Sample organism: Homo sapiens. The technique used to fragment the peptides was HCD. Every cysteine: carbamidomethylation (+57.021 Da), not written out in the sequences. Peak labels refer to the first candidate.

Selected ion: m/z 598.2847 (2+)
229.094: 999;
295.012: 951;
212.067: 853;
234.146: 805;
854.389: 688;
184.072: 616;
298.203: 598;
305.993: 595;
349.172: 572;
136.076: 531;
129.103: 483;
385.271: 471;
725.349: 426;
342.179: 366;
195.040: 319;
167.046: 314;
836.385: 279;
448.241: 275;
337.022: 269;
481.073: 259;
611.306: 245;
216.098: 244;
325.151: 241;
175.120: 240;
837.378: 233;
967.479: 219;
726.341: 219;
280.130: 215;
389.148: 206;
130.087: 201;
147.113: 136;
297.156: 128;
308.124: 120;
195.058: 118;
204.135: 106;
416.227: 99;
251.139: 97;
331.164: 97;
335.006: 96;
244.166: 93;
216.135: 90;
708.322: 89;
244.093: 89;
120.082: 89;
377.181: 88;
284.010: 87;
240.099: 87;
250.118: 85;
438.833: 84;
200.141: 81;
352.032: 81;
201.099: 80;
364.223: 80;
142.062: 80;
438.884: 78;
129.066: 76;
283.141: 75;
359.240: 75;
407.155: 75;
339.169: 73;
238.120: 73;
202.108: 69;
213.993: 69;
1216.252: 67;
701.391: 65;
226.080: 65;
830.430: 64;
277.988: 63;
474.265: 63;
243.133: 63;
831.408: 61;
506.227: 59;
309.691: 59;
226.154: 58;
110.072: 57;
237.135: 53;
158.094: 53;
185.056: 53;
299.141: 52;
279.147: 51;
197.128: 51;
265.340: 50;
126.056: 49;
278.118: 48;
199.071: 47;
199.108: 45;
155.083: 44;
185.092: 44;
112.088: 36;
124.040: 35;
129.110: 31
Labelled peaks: 147.113: y1+, 234.146: y2+, 349.172: y3+, 448.241: y4+, 611.306: y5+, 725.349: y6+, 854.389: y7+, 967.479: y8+, 229.094: b2+, 342.179: b3+, 129.103: y1-H2O+, 130.087: y1-NH3+, 216.135: y2-H2O+, 331.164: y3-H2O+, 708.322: y6-NH3+, 836.385: y7-H2O+, 212.067: b2-NH3+, 325.151: b3-NH3+, 201.099: a2+, 216.098: internal-EN-CO, 243.133: internal-IE, 244.093: internal-EN, 377.181: internal-NYV, 389.148: internal-ENY-H2O, 407.155: internal-ENY, 506.227: internal-ENYV, 136.076: Y immonium
Putative peptide: NNIENYVDSK [very strong, 99%]
Formula: C50H78N14O20
Calculated mass: 1194.5517 Da
Mass error: +2.6 ppm
Matched intensity: 49%
Protein: Fibroleukin (FGL2, Q14314)
Position in protein: 167-176
Taxon: Homo sapiens
Order not fixed by the main ion series: none